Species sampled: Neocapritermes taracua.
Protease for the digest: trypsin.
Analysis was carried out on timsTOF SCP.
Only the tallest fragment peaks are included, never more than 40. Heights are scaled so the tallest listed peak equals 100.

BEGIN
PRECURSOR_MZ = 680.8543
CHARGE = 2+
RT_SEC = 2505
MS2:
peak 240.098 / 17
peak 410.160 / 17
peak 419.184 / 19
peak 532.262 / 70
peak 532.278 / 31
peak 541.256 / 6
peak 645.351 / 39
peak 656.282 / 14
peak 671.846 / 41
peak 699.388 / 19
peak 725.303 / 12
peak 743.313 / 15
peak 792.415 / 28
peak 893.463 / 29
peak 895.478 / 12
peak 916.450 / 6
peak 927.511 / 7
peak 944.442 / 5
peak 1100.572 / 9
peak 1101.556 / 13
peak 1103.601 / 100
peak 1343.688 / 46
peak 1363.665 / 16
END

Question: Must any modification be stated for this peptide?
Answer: Modifications to report: none.

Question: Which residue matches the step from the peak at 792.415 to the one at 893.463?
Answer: The residue matching the gap of 101.048 is threonine (T), residue mass 101.048.

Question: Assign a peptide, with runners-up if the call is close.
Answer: QEPITFLLEDR
Match probability: 99%

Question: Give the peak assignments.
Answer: 419.184 y3 | 532.262 y4 | 645.351 y5 | 792.415 y6 | 893.463 y7 | 1103.601 y9 | 240.098 b2-H2O | 671.846 p-H2O++

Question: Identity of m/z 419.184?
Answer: For m/z 419.184, the assignment is y3: the last 3 residues (EDR), charge 1+.

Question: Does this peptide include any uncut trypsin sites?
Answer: No site was missed.

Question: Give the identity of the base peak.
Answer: The ion observed at m/z 1103.601 is y9. It represents the last 9 residues (PITFLLEDR), charge 1+.